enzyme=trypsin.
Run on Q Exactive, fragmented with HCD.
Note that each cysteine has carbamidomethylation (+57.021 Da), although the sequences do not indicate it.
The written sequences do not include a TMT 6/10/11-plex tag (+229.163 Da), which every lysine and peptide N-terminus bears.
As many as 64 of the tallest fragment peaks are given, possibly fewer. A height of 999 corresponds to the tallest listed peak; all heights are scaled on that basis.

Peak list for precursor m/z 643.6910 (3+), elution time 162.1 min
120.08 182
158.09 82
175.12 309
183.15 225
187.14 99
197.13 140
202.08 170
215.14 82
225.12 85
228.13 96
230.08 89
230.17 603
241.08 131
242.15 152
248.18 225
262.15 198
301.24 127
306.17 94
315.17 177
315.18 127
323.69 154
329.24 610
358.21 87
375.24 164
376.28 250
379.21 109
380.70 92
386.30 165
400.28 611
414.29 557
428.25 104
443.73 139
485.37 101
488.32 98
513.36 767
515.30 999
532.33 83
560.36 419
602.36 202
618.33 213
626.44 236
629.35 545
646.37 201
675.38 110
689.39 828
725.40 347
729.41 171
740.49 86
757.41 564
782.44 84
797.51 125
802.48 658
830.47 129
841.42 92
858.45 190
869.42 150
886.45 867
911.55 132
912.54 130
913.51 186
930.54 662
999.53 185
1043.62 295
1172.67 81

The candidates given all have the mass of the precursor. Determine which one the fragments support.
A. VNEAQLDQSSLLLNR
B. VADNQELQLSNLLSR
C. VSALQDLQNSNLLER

B
b and y ions matched: 5 for A, 17 for B and 3 for C.

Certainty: 99%
Annotated peaks:
| m/z | ion |
|---|---|
| 158.09 | y1-NH3 |
| 175.12 | y1 |
| 202.08 | int(SN) |
| 228.13 | int(NL) |
| 230.08 | int(DN) |
| 230.17 | whole tag |
| 242.15 | int(LQ) |
| 262.15 | y2 |
| 301.24 | a1 |
| 315.17 | int(LSN) |
| 329.24 | b1 |
| 358.21 | y3-NH3 |
| 375.24 | y3 |
| 400.28 | b2 |
| 428.25 | int(LSNL) |
| 488.32 | y4 |
| 515.30 | b3 |
| 602.36 | y5 |
| 629.35 | b4 |
| 689.39 | y6 |
| 729.41 | a5 |
| 757.41 | b5 |
| 802.48 | y7 |
| 858.45 | a6 |
| 869.42 | b6-NH3 |
| 886.45 | b6 |
| 913.51 | y8-NH3 |
| 930.54 | y8 |
| 999.53 | b7 |
| 1043.62 | y9 |
| 1172.67 | y10 |